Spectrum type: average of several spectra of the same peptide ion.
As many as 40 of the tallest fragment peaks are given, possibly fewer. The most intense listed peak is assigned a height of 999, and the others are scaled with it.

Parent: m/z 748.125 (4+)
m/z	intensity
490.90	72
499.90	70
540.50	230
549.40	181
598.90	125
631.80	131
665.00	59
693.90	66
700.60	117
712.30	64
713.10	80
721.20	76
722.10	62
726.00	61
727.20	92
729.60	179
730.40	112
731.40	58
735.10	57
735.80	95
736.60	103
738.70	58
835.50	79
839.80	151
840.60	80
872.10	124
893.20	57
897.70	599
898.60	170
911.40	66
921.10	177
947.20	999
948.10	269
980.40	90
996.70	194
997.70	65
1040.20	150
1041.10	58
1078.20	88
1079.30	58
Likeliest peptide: DNFAHVQVSVVDC[+57.0215]PDLTKEPFTFPVK - very high, 99%
Calculated monoisotopic mass: 2988.4691 Da
Share of listed intensity explained: 59%
Protein: Ester hydrolase C11orf54 homolog (Q5U2Q3)
Protein positions: 26-51
Protein's organism: Rattus norvegicus
Residues whose order the peaks leave open: D1-N2, A4-V8, P14-E19, P20-K26
Annotated peaks: 835.50 y7 | 839.80 y14 2+ | 897.70 y15 2+ +D | 947.20 y16 2+ +V | 631.80 y16 3+ | 996.70 y17 2+ +V | 1040.20 y18 2+ +S | 872.10 y23 3+ | 921.10 y24 3+ +F | 911.40 b8 | 499.90 b9 2+ +S | 549.40 b10 2+ +V | 736.60 b13 2+ +VDC[+57.0215] | 1078.20 b19 2+ | 980.40 b9-H2O | 598.90 b11 2+ or y15 3+

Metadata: Sample: Rattus norvegicus. Fragmentation type: CID. MS2 resolution: low (0.5 m/z tolerance).